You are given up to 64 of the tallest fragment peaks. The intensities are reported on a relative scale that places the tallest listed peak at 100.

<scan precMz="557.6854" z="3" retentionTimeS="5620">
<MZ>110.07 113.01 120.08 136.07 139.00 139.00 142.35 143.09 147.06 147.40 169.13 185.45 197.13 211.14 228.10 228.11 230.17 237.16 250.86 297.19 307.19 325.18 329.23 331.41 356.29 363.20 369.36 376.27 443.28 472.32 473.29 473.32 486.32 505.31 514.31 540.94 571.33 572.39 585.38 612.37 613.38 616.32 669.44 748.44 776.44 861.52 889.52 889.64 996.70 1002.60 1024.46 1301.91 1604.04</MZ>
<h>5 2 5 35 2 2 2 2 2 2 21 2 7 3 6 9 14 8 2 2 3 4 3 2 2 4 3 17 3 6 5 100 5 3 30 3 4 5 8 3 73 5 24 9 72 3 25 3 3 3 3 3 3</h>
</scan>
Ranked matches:
1. (tmt)-VNAVYLLPVPK(tmt), probability 0.99
Modified residues: a TMT 6/10/11-plex tag on the N-terminus and a TMT 6/10/11-plex tag on K11
Intensity explained: 81%
Cleavages seen: 10 of 10
Protein: Probable helicase with zinc finger domain (Helz, Q6DFV5)
Protein's organism: Mus musculus
Neutral mass: 1670.034 Da
Order not fixed by the main ion series: none
Peak assignments: y1+ = 376.27, y2+ = 473.32, y2++ = 237.16, y3+ = 572.39, y4+ = 669.44, b1+ = 329.23, b2+ = 443.28, b3+ = 514.31, b4+ = 613.38, b5+ = 776.44, b6+ = 889.52, b7+ = 1002.60, a3+ = 486.32, a4+ = 585.38, a5+ = 748.44, a6+ = 861.52, PV-CO internal = 169.13, PV internal = 197.13, LP internal = 211.14, imm. Y = 136.07, cleaved tag = 230.17

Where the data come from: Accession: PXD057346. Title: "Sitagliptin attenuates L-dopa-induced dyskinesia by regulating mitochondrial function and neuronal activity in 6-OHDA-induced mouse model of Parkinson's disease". Species sampled: Mus musculus. The sample: run type: fraction series; material: striatum; mixed conditions: vehicle + L-dopa and sitagliptin + L-dopa; fraction: fraction 09. The digesting enzyme was trypsin. Instrument: Orbitrap Exploris 240; fragmentation: HCD.